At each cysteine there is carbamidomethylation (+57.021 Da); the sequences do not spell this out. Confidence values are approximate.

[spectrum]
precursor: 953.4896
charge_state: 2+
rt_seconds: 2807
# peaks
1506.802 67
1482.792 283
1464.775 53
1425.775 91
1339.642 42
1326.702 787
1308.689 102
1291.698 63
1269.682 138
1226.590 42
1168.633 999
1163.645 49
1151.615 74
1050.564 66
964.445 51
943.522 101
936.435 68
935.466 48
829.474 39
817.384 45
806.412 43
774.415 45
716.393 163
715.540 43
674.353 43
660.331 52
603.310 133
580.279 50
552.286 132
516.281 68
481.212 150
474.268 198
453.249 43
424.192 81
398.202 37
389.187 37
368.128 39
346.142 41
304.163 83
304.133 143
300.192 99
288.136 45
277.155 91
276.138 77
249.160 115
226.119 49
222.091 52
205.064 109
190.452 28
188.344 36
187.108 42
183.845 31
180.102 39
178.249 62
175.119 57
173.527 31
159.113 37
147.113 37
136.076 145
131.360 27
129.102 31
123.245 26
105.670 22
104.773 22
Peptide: YLM[Oxidation]GVGTPQNILEGIER
ID confidence: 99%
Modified residues: oxidation on M3
Chemical formula: C83H136N22O27S
Calculated mass: 1904.9666 Da
Error: -1.0 ppm
Bond coverage: 13 of 16
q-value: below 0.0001
Source protein: Queuine tRNA-ribosyltransferase (tgt, A0AAJ3RQA0)
Organism: Prevotella intermedia
Residues the ladder does not order: Y1-L2, P8-Q9, G14-I15
Fragment annotation:
immonium Y	136.08
y1	175.12
internal-M[Oxidation]G	205.06
internal-PQ	226.12
a2	249.16
b2	277.16
internal-M[Oxidation]GV	304.13
y2	304.16
b3	424.19
internal-PQNI	453.25
y4	474.27
b4	481.21
b5-CH4SO	516.28
a5	552.29
b5	580.28
y5	603.31
b7-CH4SO	674.35
y6	716.39
y15-H2O^2+	806.41
y7	829.47
y8	943.52
y10-NH3	1151.62
y10	1168.63
y11	1269.68
y12-H2O	1308.69
y12	1326.70
y13	1425.78
y14-H2O	1464.78
y14	1482.79

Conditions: The sample was obtained from Prevotella intermedia ATCC 25611 = DSM 20706. Experimental condition: strain: ATCC 25611. The protease here was trypsin. Note that the instrument was Orbitrap Fusion Lumos.